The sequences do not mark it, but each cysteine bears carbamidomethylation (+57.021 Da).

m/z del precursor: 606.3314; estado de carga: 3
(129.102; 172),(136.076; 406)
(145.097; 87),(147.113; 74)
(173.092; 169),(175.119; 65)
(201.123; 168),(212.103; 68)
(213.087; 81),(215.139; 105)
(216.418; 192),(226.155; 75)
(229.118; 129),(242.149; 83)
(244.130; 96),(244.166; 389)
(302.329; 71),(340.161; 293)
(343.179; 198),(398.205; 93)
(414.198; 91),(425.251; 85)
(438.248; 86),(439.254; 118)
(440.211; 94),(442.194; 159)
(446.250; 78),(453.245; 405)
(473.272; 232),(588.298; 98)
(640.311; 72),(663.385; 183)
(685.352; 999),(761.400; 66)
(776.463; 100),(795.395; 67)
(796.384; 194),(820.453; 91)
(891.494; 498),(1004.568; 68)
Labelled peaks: 129.10 y1-H2O, 147.11 y1, 201.12 LD-CO internal, 213.09 PD internal, 226.16 y2-H2O, 229.12 LD internal, 242.15 IQ internal, 244.17 y2, 340.16 b3, 343.18 y7++, 398.21 y8-H2O++, 425.25 a4, 439.25 PLLD internal, 442.19 QPDT internal, 446.25 b8++, 453.25 b4, 473.27 y5, 588.30 y6, 663.39 b6, 685.35 y7, 776.46 b7, 795.40 y8-H2O, 796.38 y8-NH3, 891.49 b8, 1004.57 b9
Best match: TTHLPLLDIQPDTGAPK 99%
Modified residues: none
Theoretical neutral mass: 1815.9731 Da
Bonds covered: 11 of 16
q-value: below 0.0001
Protein match: Pyrophosphate--fructose 6-phosphate 1-phosphotransferase (QR46_3734, A0A132NQE0)
Species: Giardia duodenalis

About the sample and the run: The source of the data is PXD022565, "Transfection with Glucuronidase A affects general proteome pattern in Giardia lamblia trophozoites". Source species: Giardia duodenalis assemblage B. The study tests how stable transfection with a plasmid expressing a foreign gene (E. coli glucuronidase A, GusA, with a puromycin resistance marker) changes the whole proteome of Giardia lamblia WBC6 trophozoites. Untransfected and GusA-transfected trophozoites were compared by label-free shotgun proteomics with three biological replicates each and three repeat injections. Sample conditions: strain: WBC6; material: trophozoites; genotype: wild type (untransfected); medium: modified TYI-S-33. The proteins were cleaved with trypsin. Setup: Q Exactive HF, HCD.